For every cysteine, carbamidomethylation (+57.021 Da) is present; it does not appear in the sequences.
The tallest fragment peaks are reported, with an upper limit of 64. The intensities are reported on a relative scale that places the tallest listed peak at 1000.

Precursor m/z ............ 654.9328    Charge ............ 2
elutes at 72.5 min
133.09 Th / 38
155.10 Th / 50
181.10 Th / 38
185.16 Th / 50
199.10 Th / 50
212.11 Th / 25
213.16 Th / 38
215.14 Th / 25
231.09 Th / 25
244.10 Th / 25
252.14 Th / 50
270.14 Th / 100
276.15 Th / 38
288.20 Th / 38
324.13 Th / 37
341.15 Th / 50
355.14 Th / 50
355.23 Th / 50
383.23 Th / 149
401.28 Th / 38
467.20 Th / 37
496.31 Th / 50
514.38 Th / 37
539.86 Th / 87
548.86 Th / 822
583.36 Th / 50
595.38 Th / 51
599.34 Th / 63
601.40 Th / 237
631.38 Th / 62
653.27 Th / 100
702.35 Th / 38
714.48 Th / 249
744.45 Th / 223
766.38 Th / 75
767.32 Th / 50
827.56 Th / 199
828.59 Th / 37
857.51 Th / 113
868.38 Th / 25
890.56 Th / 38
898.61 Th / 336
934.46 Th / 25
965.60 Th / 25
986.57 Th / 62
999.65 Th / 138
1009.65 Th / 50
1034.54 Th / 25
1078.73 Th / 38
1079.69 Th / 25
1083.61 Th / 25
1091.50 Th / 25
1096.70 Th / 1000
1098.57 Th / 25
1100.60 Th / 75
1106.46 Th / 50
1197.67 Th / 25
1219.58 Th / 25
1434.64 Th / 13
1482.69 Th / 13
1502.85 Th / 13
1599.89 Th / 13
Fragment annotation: 401.28 (y3 +LLR), 601.40 (y5 +SL), 714.48 (y6 +L), 827.56 (y7 +L), 898.61 (y8 +A), 999.65 (y9 +T), 1096.70 (y10 +P), 548.86 (y10++), 213.16 (b2 +VI), 595.38 (b6), 1079.69 (y10-NH3), 539.86 (y10-H2O++), 890.56 (b9-H2O), 185.16 (a2), 496.31 (internal PTALL)
Best match: VIPTALLSLLLR (almost certain)
Mods: none
Precursor error: -2.3 ppm
Matched intensity: 60%
Bonds covered: 7 of 11
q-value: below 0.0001

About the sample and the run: The protein sample was treated with trypsin for digestion.